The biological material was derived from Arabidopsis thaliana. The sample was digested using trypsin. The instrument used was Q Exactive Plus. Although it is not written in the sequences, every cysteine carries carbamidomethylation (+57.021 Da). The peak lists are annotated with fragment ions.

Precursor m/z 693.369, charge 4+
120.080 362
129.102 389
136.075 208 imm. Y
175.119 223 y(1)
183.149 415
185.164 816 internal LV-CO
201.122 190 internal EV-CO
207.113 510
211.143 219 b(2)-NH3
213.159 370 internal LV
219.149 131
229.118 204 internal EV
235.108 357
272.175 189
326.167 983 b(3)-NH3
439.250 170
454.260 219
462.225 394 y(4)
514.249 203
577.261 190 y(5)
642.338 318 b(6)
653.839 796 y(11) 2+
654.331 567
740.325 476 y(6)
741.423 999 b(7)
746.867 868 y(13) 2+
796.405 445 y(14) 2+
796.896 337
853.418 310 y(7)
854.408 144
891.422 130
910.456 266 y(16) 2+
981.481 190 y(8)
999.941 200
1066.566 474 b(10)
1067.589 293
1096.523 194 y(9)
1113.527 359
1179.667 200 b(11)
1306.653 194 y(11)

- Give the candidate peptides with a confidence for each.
  * KVN[Deamidated]GIEVPLDLVGEPLDKIYDSAER	90%

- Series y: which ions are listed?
  y1, y4, y5, y6, y7, y8, y9, y11, y13, y14 and y16.

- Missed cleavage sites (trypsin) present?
  2 in total, after K1 and K18.

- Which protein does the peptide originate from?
  Uncharacterized protein At1g32220, chloroplastic (At1g32220, Q9FVR6), residues 217 to 241; it is shared, with other genes numbering 1.

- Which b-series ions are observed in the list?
  b6, b7, b10 and b11.